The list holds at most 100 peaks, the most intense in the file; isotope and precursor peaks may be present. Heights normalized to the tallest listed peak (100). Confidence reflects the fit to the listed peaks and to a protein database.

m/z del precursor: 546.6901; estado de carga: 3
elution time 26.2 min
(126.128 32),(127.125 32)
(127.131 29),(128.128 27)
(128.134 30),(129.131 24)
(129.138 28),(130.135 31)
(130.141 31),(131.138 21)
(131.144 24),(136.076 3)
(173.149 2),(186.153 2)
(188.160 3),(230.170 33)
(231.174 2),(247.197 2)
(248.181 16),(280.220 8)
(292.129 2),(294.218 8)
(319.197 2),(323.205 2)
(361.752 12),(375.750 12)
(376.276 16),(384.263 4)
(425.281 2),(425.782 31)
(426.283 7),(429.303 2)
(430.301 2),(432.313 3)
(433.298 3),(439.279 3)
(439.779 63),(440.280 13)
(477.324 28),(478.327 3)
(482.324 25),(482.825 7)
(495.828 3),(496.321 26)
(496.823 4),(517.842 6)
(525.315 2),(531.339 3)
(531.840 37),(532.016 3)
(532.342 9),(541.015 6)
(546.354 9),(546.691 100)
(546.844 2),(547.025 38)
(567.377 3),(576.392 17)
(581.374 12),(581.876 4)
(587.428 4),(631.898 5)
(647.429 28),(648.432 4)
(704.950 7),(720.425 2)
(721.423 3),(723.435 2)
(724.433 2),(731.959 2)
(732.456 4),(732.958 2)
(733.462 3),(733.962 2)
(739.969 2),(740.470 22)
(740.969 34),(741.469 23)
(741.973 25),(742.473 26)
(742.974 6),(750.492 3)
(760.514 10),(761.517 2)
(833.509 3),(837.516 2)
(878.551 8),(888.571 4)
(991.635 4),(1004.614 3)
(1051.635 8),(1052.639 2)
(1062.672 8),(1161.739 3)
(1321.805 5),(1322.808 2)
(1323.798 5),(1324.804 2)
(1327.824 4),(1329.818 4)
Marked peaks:
376.276 → y1
477.324 → y2
576.392 → y3
647.429 → y4
760.514 → y5
888.571 → y6
1051.635 → y7
587.428 → b1
294.218 → b1^2+
750.492 → b2
375.750 → b2^2+
878.551 → b3
439.779 → b3^2+
991.635 → b4
496.321 → b4^2+
1062.672 → b5
531.840 → b5^2+
1161.739 → b6
581.374 → b6^2+
631.898 → b7^2+
541.015 → p-17^3+
546.691 → p^3+
292.129 → int YQ
136.076 → imm Y
230.170 → intact tag
126.128 → reporter
127.125 → reporter
127.131 → reporter
128.128 → reporter
128.134 → reporter
129.131 → reporter
129.138 → reporter
130.135 → reporter
130.141 → reporter
131.138 → reporter
131.144 → reporter
231.174 → intact tag isotope
440.280 → b3^2+ isotope
478.327 → y2 isotope
496.823 → b4^2+ isotope
532.342 → b5^2+ isotope
547.025 → p^3+ isotope
581.876 → b6^2+ isotope
648.432 → y4 isotope
761.517 → y5 isotope
1052.639 → y7 isotope
What it could be:
  (+229.16)-K(+229.16)YQIAVTK(+229.16) (prob. 0.80)
  (+229.16)-K(+229.16)YQLAVTK(+229.16) (prob. 0.15)
Leucine and isoleucine cannot be told apart here.

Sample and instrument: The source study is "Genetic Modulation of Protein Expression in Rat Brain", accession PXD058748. Origin (species): Rattus norvegicus. Recorded for this sample: material: whole brain. For digestion, trypsin was used. Fragmentation was carried out by HCD, with Orbitrap Fusion as the instrument.